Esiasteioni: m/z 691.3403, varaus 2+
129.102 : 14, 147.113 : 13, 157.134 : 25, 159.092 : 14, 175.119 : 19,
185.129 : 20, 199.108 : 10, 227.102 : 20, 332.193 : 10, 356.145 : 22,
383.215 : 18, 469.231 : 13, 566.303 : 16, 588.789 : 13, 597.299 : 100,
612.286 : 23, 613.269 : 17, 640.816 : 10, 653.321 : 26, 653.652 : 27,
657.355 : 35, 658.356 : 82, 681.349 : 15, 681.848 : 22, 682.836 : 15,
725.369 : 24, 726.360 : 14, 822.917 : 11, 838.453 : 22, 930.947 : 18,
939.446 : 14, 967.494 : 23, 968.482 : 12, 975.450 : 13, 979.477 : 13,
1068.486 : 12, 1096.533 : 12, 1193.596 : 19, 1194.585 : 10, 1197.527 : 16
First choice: TSPEELLNDHAR
Match probability: 99%
PTMs: none | Precursor mass error: +1.9 ppm | Bonds covered: 9 of 11 | Precursor neutral mass: 1380.666 Da | Residues whose order the peaks leave open: N8-D9, H10-A11
Peaks accounted for: 175.119 -> y1; 356.145 -> internal PEE; 383.215 -> y3; 469.231 -> internal PEEL; 588.789 -> y10-NH3^2; 597.299 -> y10^2; 612.286 -> y5; 640.816 -> y11^2; 725.369 -> y6; 838.453 -> y7; 967.494 -> y8; 1096.533 -> y9; 1193.596 -> y10

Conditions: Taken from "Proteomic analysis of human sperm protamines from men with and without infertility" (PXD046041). The biological source of the sample is Homo sapiens. Experimental condition: material: sperm; extract: acid-extracted protamines, gel bands of protamine 1 and 2. Proteins were proteolysed with trypsin. The mass spectrometer was Orbitrap Fusion Lumos.